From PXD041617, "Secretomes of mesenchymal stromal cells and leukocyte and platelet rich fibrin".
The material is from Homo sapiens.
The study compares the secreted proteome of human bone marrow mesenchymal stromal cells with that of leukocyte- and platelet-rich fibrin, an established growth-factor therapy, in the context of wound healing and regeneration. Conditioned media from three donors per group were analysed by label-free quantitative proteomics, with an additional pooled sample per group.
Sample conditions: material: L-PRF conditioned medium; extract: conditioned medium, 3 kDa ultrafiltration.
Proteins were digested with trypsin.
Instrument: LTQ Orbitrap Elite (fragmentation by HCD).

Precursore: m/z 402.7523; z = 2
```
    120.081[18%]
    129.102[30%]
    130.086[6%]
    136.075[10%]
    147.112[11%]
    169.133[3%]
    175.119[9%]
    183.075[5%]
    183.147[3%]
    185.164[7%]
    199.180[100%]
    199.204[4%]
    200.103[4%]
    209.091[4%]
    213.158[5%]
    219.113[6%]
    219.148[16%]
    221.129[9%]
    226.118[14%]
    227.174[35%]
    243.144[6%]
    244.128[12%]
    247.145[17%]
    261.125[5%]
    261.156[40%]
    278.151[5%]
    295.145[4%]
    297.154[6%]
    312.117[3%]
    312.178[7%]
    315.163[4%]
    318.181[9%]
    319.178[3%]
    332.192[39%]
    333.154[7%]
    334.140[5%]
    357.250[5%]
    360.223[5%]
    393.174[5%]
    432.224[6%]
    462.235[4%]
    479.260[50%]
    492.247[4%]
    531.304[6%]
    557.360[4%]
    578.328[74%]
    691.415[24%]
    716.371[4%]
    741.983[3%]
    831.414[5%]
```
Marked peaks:
120.081 → immonium F
129.102 → y1-H2O
130.086 → y1-NH3
147.112 → y1
185.164 → int LV-CO
199.180 → a2
213.158 → int LV
219.113 → int FA
219.148 → int VF-CO
227.174 → b2
243.144 → y2-H2O
244.128 → y2-NH3
247.145 → int VF
261.156 → y2
315.163 → y3-NH3
318.181 → int VFA
332.192 → y3
333.154 → int FAN
432.224 → int VFAN
462.235 → y4-NH3
479.260 → y4
578.328 → y5
691.415 → y6
Interpretation: LLVFANK 99%
PTMs: none
Calculated mass: 803.4905 Da
Mass error: -0.6 ppm
Intensity explained: 79%
Backbone bonds with an ion: 6 of 6
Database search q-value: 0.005
Measured neutral mass: 803.490 Da
Residues whose order the peaks leave open: none